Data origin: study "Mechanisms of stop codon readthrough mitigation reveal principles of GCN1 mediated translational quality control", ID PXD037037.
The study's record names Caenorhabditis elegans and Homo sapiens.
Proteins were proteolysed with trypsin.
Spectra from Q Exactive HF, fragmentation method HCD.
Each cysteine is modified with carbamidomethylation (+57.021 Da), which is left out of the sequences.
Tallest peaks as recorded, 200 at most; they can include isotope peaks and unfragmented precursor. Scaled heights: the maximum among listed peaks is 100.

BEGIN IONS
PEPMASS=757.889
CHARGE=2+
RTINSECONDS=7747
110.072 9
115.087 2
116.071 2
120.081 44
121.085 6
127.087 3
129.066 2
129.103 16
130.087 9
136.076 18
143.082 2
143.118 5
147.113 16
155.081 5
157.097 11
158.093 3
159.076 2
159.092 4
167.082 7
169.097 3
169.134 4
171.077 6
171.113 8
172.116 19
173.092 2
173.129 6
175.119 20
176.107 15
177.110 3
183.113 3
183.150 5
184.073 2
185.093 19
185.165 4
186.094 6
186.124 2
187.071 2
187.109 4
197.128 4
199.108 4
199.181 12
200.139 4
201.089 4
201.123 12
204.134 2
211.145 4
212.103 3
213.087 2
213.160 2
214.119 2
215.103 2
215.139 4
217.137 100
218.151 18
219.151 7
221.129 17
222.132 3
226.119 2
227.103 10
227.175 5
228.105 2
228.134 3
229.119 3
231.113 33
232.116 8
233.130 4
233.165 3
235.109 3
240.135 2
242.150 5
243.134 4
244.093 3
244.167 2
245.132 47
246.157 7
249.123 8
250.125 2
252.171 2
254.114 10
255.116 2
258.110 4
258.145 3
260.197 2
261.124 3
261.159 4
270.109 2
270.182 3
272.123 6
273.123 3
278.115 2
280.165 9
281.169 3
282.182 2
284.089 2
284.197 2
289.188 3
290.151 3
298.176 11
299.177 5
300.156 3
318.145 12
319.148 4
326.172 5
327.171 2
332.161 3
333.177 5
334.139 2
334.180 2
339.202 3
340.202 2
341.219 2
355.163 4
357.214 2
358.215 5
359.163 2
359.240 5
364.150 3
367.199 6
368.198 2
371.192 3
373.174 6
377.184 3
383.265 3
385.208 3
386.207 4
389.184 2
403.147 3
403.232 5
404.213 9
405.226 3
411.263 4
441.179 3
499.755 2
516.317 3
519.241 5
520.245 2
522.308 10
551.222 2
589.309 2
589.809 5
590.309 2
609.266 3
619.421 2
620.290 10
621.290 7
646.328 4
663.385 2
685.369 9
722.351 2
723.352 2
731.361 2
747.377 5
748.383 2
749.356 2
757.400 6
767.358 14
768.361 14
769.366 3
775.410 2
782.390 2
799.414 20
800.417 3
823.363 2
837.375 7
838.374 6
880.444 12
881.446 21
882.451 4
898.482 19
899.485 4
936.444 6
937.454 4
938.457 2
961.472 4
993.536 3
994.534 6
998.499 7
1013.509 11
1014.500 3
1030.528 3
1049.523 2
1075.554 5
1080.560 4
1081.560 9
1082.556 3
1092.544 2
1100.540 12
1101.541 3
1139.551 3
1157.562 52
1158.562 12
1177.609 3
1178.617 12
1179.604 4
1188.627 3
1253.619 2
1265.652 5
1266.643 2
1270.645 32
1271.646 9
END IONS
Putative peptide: MLLGSDVNYYIAR
Match confidence: very high, 99%
Modifications: none
Molecular formula: C68H107N17O20S
Calculated monoisotopic mass: 1513.7599 Da
Intensity explained: 34%
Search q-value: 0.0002
Precursor neutral mass: 1513.763 Da
Residues the ladder does not order: M1-L2
Fragment annotation: {"136.076": "imm(Y)", "158.093": "y1-NH3", "175.119": "y1", "217.137": "a2", "240.135": "internal LGS-H2O", "245.132": "b2", "246.157": "y2", "258.145": "internal LGS", "284.197": "internal LLG", "358.215": "b3", "359.240": "y3", "373.174": "internal LGSD", "377.184": "internal VNY", "441.179": "internal NYY", "522.308": "y4", "685.369": "y5", "782.390": "y6-NH3", "799.414": "y6", "800.417": "y6+i", "881.446": "y7-NH3", "882.451": "y7-NH3+i", "898.482": "y7", "899.485": "y7+i", "1013.509": "y8", "1100.540": "y9", "1101.541": "y9+i", "1139.551": "y10-H2O", "1157.562": "y10", "1158.562": "y10+i", "1253.619": "y11-NH3", "1270.645": "y11", "1271.646": "y11+i"}
Another precursor seems to contribute: FTSPSILFTDADAK (2+, m/z 756.89): y1 147.113, y2 218.151, b2 249.123, y3 333.177, y4 404.213, y5 519.241, b5 520.245, y6 620.290, y7 767.358, y8 880.444, y10 1080.560, y11 1177.609